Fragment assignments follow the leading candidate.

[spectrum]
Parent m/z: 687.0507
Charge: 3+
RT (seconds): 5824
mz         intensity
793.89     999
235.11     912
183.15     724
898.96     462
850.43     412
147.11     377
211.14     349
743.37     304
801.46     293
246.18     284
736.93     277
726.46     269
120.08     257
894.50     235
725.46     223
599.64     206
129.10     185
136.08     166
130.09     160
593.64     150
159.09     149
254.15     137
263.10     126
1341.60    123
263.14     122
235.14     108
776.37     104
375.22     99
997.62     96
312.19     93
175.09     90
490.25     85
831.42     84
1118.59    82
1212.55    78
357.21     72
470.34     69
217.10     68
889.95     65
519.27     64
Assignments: 147.11 (y1), 470.34 (y4), 736.93 (y15++), 801.46 (y16++), 894.50 (y17++), 129.10 (y1-H2O), 130.09 (y1-NH3), 254.15 (b3-H2O), 120.08 (immonium F), 159.09 (immonium W)
Peptide call: GTLWEGGIRGTGFVASPLLK
P(correct): 90%
Elemental formula: C95H151N25O26
Monoisotopic mass: 2058.1262 Da
Protein match: Arylsulfatase B (Arsb, P50429)
Taxon: Mus musculus

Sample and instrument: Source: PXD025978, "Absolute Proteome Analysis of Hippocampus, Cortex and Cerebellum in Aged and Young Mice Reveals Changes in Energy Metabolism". Sample: Mus musculus. Conditions of this sample: strain: C57BL/10J; extract: SDS lysate, MED FASP LysC and trypsin digest. Protein cleavage by trypsin. Acquisition: HCD on Q Exactive HF.